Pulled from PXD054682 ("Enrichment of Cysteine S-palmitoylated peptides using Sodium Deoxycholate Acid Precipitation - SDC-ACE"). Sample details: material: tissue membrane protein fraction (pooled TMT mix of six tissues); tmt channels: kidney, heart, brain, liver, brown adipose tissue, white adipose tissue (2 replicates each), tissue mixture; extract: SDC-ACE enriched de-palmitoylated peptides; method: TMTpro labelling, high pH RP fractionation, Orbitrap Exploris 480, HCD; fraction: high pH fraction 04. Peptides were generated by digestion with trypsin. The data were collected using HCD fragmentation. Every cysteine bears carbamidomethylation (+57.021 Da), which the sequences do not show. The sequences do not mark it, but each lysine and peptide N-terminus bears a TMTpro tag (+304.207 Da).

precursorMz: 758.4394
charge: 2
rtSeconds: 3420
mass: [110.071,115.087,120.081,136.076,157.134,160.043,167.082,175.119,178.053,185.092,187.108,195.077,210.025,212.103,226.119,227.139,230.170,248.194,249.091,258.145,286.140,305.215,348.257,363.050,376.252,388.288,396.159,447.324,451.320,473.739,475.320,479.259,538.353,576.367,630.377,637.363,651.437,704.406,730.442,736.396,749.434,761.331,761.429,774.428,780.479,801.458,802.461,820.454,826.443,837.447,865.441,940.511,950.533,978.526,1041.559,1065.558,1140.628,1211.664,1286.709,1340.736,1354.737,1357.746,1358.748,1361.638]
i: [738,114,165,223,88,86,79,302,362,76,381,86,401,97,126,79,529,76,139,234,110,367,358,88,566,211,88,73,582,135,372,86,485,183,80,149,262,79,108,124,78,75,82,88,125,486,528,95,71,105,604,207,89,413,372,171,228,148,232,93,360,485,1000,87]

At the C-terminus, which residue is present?
K (lysine).

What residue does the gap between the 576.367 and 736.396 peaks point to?
Subtraction gives 160.029, which matches the residue mass of cysteine (C) with carbamidomethylation (160.031).

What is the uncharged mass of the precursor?
Multiplying (m/z − 1.00728) by 2 gives a neutral mass of 1514.864 Da.

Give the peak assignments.
y1 +K	451.320
y2 +S	538.353
y3 +I	651.437
y4 +E	780.479
y5 +C	940.511
y6 +T	1041.559
y7 +V	1140.628
b1 +A	376.252
b2 +V	475.320
b3 +T	576.367
b4 +C	736.396
b5 +E	865.441
b6 +I	978.526
b7 +S	1065.558
a1	348.257
a2	447.324
a5	837.447
a6	950.533
precursor-H2O 2+	749.434
cleaved tag	305.215

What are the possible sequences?
AVTCEISK (0.99)

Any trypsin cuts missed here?
No missed sites.